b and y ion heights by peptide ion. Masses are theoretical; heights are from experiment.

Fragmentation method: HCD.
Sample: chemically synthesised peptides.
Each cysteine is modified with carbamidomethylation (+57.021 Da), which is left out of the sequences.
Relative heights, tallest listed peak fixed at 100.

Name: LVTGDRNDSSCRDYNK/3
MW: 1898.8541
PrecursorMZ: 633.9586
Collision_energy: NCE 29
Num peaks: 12
147.113 4 y(1)+
213.160 13 b(2)+
424.219 4 y(3)+
515.225 15 y(8)++
707.810 5 y(11)++
738.828 14 b(13)++
793.834 8 y(13)++
820.360 1 b(14)++
844.358 100 y(14)++
871.427 9 b(8)+
877.382 15 b(15)++
893.892 22 y(15)++

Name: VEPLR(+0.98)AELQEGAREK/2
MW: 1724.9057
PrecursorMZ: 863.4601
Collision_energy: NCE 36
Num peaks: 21
147.113 2 y(1)+
229.118 21 b(2)+
326.171 8 b(3)+
432.257 3 y(3)+
439.255 5 b(4)+
465.754 2 y(8)++
503.294 3 y(4)+
560.315 28 y(5)+
565.794 7 y(10)++
644.336 2 y(11)++
689.358 20 y(6)+
700.878 3 y(12)++
749.405 20 y(13)++
796.420 5 b(7)+
817.416 27 y(7)+
930.500 35 y(8)+
1059.543 37 y(9)+
1130.580 100 y(10)+
1287.665 6 y(11)+
1400.749 2 y(12)+
1497.802 3 y(13)+

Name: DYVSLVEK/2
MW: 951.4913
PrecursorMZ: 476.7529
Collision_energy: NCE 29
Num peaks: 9
147.113 6 y(1)+
276.155 15 y(2)+
279.098 48 b(2)+
337.708 2 y(6)++
375.224 12 y(3)+
378.166 4 b(3)+
488.308 8 y(4)+
575.340 75 y(5)+
674.408 100 y(6)+

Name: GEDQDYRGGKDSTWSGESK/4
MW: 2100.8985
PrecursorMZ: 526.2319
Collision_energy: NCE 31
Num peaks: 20
147.113 10 y(1)+
187.071 33 b(2)+
234.145 36 y(2)+
302.098 2 b(3)+
363.187 3 y(3)+
420.209 16 y(4)+
507.241 42 y(5)+
519.915 34 y(14)+++
558.257 8 y(15)+++
600.943 20 y(16)+++
619.786 2 y(12)++
639.285 100 y(17)+++
693.320 21 y(6)+
705.300 2 b(13)++
779.368 8 y(14)++
794.368 7 y(7)+
836.882 14 y(15)++
841.856 7 b(15)++
881.400 8 y(8)+
996.427 7 y(9)+

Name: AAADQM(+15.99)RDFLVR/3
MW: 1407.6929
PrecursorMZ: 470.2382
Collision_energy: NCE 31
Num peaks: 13
143.081 43 b(2)+
175.119 16 y(1)+
214.119 3 b(3)+
274.187 4 y(2)+
387.271 4 y(3)+
403.238 4 y(6)++
476.755 5 y(7)++
534.340 15 y(4)+
540.785 28 y(8)++
598.298 38 y(9)++
633.817 100 y(10)++
649.367 4 y(5)+
669.335 30 y(11)++

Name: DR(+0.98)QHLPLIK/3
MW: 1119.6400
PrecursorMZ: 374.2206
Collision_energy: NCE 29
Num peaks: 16
147.113 56 y(1)+
235.670 30 y(4)++
260.197 53 y(2)+
269.622 1 b(4)++
273.119 4 b(2)+
292.213 1 y(5)++
360.742 22 y(6)++
373.281 24 y(3)+
401.178 3 b(3)+
424.771 5 y(7)++
470.334 100 y(4)+
538.237 12 b(4)+
583.418 23 y(5)+
651.321 3 b(5)+
720.477 8 y(6)+
861.458 1 b(7)+

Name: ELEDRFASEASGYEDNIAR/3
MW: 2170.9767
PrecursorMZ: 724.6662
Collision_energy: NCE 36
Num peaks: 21
175.119 45 y(1)+
243.134 15 b(2)+
246.156 22 y(2)+
359.240 5 y(3)+
473.283 69 y(4)+
588.310 76 y(5)+
643.305 4 b(5)+
717.353 100 y(6)+
790.373 12 b(6)+
843.398 32 y(15)++
861.410 12 b(7)+
880.416 37 y(7)+
900.911 6 y(16)++
937.437 71 y(8)+
948.442 21 b(8)+
965.432 18 y(17)++
1024.469 65 y(9)+
1077.485 46 b(9)+
1095.506 22 y(10)+
1148.522 13 b(10)+
1292.575 20 b(12)+

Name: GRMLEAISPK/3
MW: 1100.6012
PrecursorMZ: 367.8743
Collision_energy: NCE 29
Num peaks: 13
147.113 25 y(1)+
214.130 52 b(2)+
222.644 6 y(4)++
244.166 100 y(2)+
294.152 1 b(5)++
331.198 89 y(3)+
345.170 56 b(3)+
444.282 25 y(4)+
458.254 56 b(4)+
515.319 48 y(5)+
587.297 56 b(5)+
644.361 12 y(6)+
658.334 37 b(6)+

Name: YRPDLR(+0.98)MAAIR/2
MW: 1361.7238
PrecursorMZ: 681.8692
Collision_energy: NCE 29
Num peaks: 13
175.119 62 y(1)+
320.172 77 b(2)+
430.277 5 y(4)+
522.287 28 y(9)++
532.251 100 b(4)+
561.318 20 y(5)+
600.338 7 y(10)++
645.336 7 b(5)+
718.403 6 y(6)+
831.487 69 y(7)+
1043.567 79 y(9)+
1075.535 17 b(9)+
1188.619 27 b(10)+

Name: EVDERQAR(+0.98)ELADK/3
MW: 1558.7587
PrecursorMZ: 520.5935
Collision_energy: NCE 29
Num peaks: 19
147.113 17 y(1)+
223.634 2 y(4)++
229.118 7 b(2)+
262.140 19 y(2)+
333.177 28 y(3)+
344.145 1 b(3)+
402.217 2 y(7)++
446.261 31 y(4)+
544.296 12 y(9)++
575.304 57 y(5)+
608.818 28 y(10)++
614.302 2 b(10)++
649.820 12 b(11)++
666.331 100 y(11)++
707.334 41 b(12)++
715.865 11 y(12)++
732.389 5 y(6)+
803.426 2 y(7)+
828.385 2 b(7)+

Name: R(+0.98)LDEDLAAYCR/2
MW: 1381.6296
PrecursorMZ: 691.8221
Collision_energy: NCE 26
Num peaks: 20
175.119 8 y(1)+
271.176 15 b(2)+
335.150 27 y(2)+
386.203 5 b(3)+
498.213 69 y(3)+
499.224 10 y(8)++
515.246 3 b(4)+
556.737 4 y(9)++
569.250 80 y(4)+
604.766 1 b(10)++
630.273 2 b(5)+
640.287 100 y(5)+
743.357 2 b(6)+
753.371 41 y(6)+
814.394 2 b(7)+
868.398 54 y(7)+
885.431 1 b(8)+
997.441 28 y(8)+
1112.468 79 y(9)+
1225.552 7 y(10)+

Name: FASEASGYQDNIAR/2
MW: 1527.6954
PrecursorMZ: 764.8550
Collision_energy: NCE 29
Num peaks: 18
175.119 6 y(1)+
219.113 30 b(2)+
246.156 12 y(2)+
306.145 12 b(3)+
359.240 2 y(3)+
435.187 9 b(4)+
473.283 13 y(4)+
506.225 2 b(5)+
547.765 3 y(10)++
588.310 14 y(5)+
655.802 4 y(12)++
716.369 25 y(6)+
879.432 22 y(7)+
936.453 51 y(8)+
1023.485 100 y(9)+
1094.522 62 y(10)+
1223.565 17 y(11)+
1310.597 31 y(12)+

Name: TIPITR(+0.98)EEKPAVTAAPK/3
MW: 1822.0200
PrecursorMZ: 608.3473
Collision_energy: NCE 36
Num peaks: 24
147.113 11 y(1)+
215.139 31 b(2)+
244.166 100 y(2)+
312.192 17 b(3)+
315.203 16 y(3)+
377.727 26 y(8)++
386.240 8 y(4)+
406.729 2 b(7)++
441.774 3 y(9)++
487.287 18 y(5)+
506.295 2 y(10)++
570.817 9 y(11)++
586.356 12 y(6)+
619.343 1 b(11)++
649.359 3 y(12)++
657.393 12 y(7)+
699.883 20 y(13)++
754.446 63 y(8)+
756.425 9 y(14)++
804.951 13 y(15)++
812.451 5 b(7)+
882.541 10 y(9)+
1011.583 12 y(10)+
1140.626 23 y(11)+